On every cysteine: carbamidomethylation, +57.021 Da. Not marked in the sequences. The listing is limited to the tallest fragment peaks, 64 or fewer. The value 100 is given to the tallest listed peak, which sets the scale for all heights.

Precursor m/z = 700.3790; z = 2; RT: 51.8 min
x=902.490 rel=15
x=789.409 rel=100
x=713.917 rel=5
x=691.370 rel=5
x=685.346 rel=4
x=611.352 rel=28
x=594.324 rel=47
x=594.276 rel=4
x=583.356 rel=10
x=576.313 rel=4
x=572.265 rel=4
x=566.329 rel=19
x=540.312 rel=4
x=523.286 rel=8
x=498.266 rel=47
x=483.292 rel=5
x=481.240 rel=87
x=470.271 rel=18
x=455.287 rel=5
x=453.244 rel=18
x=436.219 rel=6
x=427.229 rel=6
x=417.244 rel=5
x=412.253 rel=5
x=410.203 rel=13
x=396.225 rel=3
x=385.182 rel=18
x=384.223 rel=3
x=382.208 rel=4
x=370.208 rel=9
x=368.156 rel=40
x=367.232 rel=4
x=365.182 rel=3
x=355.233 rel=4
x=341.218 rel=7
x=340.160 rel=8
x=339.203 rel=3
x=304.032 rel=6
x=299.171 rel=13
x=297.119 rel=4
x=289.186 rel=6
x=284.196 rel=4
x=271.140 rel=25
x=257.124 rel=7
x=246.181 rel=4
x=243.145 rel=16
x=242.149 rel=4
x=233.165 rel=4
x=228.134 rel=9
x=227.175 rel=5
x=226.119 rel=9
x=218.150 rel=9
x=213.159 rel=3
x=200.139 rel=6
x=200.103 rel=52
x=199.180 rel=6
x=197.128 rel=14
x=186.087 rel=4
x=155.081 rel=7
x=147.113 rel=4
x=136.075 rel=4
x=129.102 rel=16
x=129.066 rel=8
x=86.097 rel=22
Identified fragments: 218.15 is y2 +KA, 289.19 is y3 +A, 417.24 is y5 +GA, 789.41 is y9, 902.49 is y10 +I, 129.07 is b2 +GA, 200.10 is b3 +A, 271.14 is b4 +A, 385.18 is b5 +N, 498.27 is b6 +I, 611.35 is b7 +I, 200.14 is y2-H2O, 368.16 is b5-NH3, 481.24 is b6-NH3, 594.32 is b7-NH3, 243.15 is a4, 470.27 is a6, 583.36 is a7, 691.37 is p-H2O²⁺, 186.09 is internal-AN, 199.18 is internal-II-CO, 227.18 is internal-II, 228.13 is internal-NI, 257.12 is internal-AAN, 299.17 is internal-ANI, 341.22 is internal-NII, 370.21 is internal-AANI, 412.25 is internal-ANII, 86.10 is immonium L/I
Call: GAAANIIPSSTGAAKA
Probability correct: 0.99
Theoretical neutral mass: 1398.7467 Da
Precursor mass error: -2.3 ppm
Bond coverage: 9 of 15
Protein match: Glyceraldehyde-3-phosphate dehydrogenase (CNAG_06699, J9VRH1)
Order not fixed by the main ion series: G1-A2, P8-T11, G12-A13, K15-A16

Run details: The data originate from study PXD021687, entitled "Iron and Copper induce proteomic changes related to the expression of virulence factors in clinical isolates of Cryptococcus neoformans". The sample derives from Cryptococcus neoformans VNI. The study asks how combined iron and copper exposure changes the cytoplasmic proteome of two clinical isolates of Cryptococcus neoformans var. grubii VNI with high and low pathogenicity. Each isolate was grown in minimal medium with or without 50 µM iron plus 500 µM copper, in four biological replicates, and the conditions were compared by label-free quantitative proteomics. The sample: strain: clinical isolate 2807 (VNI); material: cytoplasmic protein extract of yeast cells; medium: minimal medium. Proteolysis: trypsin. Acquired on Q Exactive HF.